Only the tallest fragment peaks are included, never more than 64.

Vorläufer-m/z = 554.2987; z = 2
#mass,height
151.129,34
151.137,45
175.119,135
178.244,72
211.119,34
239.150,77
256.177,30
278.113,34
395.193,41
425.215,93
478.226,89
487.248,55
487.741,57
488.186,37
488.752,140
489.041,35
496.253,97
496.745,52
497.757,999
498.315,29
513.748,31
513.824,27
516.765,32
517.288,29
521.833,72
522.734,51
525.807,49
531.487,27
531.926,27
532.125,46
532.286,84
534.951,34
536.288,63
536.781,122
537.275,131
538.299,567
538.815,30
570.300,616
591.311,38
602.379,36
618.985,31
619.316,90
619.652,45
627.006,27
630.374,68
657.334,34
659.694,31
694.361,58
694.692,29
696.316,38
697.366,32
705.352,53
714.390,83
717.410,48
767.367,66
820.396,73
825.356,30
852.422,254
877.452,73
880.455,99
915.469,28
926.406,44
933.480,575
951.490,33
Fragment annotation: y1 = 175.119 | y4 = 478.226 | y5 = 591.311 | y6 = 705.352 | y7 = 852.422 | b2 = 256.177 | b4 = 517.288 | b5 = 630.374 | b6 = 717.410 | b8 = 933.480 | y8-NH3²⁺ = 496.253 | b2-NH3 = 239.150 | b8-H2O = 915.469 | a5 = 602.379
Possible peptides:
- VRFNISTDR [99%]
Modified residues: none | Chemical formula: C47H78N16O15 | Protein match: Cold shock domain-containing protein E1 (CSDE1, O75534) | Residues: 316-324 | Organism: Homo sapiens | Observed mass: 1106.583 Da | Stretches of unproven order: V1-R2, T7-D8

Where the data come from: Organism of origin: Homo sapiens. HLA class I immunoaffinity purification with pan-HLA antibody W6/32 from CD34-enriched progenitor cells; peptides separated on 25 cm PepMap nano-LC column, 90 min gradient, Orbitrap Fusion Lumos, data-dependent top-speed CID, m/z 400–650. Digestion: none; peptides measured without protease treatment. The fragments were produced by CID.